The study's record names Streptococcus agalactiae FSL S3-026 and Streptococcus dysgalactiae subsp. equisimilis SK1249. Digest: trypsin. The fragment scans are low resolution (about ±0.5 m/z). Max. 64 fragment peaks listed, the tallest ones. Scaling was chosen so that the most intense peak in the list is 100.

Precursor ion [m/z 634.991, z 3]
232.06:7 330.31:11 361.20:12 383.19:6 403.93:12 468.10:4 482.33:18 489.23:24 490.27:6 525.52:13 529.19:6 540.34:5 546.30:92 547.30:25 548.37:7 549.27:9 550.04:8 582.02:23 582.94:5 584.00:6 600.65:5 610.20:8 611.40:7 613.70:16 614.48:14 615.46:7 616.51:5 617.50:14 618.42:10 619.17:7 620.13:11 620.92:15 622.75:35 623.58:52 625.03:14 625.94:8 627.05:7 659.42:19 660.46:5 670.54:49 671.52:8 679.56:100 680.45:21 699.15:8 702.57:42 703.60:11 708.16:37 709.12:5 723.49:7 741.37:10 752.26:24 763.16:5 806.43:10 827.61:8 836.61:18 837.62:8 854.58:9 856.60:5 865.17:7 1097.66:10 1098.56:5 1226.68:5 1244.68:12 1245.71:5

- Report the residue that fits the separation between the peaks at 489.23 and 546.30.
  The gap equals 57.07 and corresponds to glycine (G), which has a residue mass of 57.02.

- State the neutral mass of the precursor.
  The m/z less the proton mass (1.00728), all multiplied by 3, is 1901.951 Da.

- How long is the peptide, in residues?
  18 residues in total.

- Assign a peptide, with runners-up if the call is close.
  EGDVVQIIDGAFIGQEGR
Confidence: almost certain
Could also be: n/a

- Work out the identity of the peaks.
  232.06  y2
361.20  y3
489.23  y4
546.30  y5
659.42  y6
330.31  y6^2+
806.43  y7
403.93  y7^2+
525.52  y10^2+
582.02  y11^2+
702.57  y13^2+
752.26  y14^2+
741.37  b7
854.58  b8
1097.66  b11
549.27  b11^2+
1244.68  b12
622.75  b12^2+
679.56  b13^2+
708.16  b14^2+
836.61  b16^2+
865.17  b17^2+
529.19  y5-NH3
383.19  b4-H2O
482.33  b5-H2O
723.49  b7-H2O
540.34  b11-H2O^2+
1226.68  b12-H2O
670.54  b13-H2O^2+
763.16  b15-H2O^2+
827.61  b16-H2O^2+
490.27  y4 iso1
547.30  y5 iso1
660.46  y6 iso1
1098.56  b11 iso1
1245.71  b12 iso1

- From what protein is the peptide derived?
  Transcription termination/antitermination protein NusG (nusG, R4ZAI3, Streptococcus agalactiae), residues 130 to 147.

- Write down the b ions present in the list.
  b7, b8, b11, b12, b13, b14, b16 and b17.